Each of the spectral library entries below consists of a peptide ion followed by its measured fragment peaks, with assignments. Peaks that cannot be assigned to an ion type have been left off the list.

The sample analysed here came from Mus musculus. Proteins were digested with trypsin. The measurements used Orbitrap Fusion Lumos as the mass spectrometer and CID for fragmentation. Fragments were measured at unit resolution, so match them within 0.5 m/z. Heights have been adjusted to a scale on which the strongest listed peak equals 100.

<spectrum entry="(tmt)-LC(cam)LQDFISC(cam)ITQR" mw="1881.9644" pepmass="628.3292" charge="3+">
<mass_to_charge>303.2 382.8 404.3 430.3 503.8 517.4 560.4 603.9 616.5 674.8 677.3 740.4 744.3 746.3 764.3 765.4 781.9 791.0 859.3 877.3 1006.4 1119.6</mass_to_charge>
<relInt>13.6 11.5 35.9 18.3 64.8 18.7 100.0 36.8 30.0 12.9 27.7 19.6 10.7 8.9 92.7 12.9 12.2 41.4 37.5 22.0 39.6 21.4</relInt>
<ion>"y2" "y6++" "y3" "y7-H2O++ or b5++" "b6++" "y4" "b7++" "b8++" "b3" "b9-H2O++" "y5" "b10++" "b4" "y6-H2O" "y6" "y6 iso1" "b11-H2O++" "b11++" "b5" "y7" "b6" "b7"</ion>
</spectrum>
Conf.: 99%